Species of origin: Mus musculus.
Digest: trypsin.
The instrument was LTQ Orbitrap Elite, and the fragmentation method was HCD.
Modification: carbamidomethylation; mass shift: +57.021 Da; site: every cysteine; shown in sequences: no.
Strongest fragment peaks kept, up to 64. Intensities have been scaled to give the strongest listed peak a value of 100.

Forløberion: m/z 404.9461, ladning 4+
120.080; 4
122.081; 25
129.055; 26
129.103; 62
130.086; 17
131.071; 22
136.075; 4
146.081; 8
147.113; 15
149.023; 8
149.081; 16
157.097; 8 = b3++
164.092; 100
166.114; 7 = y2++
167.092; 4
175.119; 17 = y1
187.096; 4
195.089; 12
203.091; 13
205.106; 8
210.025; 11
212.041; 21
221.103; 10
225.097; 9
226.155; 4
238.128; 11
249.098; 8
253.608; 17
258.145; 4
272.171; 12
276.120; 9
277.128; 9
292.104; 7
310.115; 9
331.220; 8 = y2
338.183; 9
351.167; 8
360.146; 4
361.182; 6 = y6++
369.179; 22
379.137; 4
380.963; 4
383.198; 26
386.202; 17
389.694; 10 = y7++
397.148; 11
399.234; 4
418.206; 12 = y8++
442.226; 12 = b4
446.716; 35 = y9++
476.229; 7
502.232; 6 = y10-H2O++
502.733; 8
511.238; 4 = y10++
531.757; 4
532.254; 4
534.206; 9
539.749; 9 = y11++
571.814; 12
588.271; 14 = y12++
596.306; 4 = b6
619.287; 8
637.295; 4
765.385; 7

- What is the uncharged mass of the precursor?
  1615.755 Da, i.e. (m/z − 1.00728) × 4.

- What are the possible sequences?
  SPKEPGEGGGTSSDRR
Assignment confidence: 99%
Close rivals: n/a

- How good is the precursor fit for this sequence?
  m/z (calc) = 404.9460; error = +0.2 ppm.

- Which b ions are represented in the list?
  b3, b4 and b6.

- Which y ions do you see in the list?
  y1, y2, y6, y7, y8, y9, y10, y11 and y12.

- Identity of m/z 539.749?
  That's y11++ at m/z 539.749, in other words the last 11 residues (GEGGGTSSDRR), charge 2+.